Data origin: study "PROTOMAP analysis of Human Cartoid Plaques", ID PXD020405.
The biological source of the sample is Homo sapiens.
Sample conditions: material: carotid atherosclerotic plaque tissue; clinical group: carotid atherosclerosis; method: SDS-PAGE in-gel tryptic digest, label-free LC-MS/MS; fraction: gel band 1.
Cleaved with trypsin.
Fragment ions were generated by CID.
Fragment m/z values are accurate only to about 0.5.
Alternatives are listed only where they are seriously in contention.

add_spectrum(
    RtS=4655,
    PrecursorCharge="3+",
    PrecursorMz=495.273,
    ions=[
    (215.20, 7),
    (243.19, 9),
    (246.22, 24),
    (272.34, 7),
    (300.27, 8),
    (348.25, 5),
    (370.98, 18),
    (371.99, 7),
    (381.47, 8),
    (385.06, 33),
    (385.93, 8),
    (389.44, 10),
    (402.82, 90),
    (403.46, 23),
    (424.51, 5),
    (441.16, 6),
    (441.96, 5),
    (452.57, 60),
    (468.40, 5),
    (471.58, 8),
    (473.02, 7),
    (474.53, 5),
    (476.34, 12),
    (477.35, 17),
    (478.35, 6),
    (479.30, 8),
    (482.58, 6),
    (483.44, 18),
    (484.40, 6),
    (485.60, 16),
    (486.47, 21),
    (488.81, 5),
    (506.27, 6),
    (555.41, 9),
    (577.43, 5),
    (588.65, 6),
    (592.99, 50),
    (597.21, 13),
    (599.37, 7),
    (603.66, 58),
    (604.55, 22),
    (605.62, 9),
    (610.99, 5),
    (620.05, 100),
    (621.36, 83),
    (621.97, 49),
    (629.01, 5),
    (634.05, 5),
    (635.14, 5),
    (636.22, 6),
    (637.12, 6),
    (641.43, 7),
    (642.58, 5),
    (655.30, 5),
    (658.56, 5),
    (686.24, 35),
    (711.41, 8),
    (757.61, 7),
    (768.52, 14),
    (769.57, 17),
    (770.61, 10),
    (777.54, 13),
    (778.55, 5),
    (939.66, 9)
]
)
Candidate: LEGE[+57.0215]LKGPELDVK
Conf.: 0.70
Alternatives: LEGELKGPELD[+57.0215]VK (0.10); something else (0.20)
Neutral mass: 1482.797 Da
Explained peaks, taking the likeliest candidate: b(11)++ at 620.05, y(11)++ at 621.36, y(5)+ at 603.66, y(10)++ at 592.99, y(12)++ at 686.24, y(2)+ at 246.22, y(5)+ M+1 at 604.55, b(4)+ at 486.47, b(2)+ at 243.19, b(3)+ at 300.27, b(5)+ at 599.37, a(3)+ at 272.34, y(7)+ at 757.61, b(4)-H2O+ at 468.40, y(4)+ at 474.53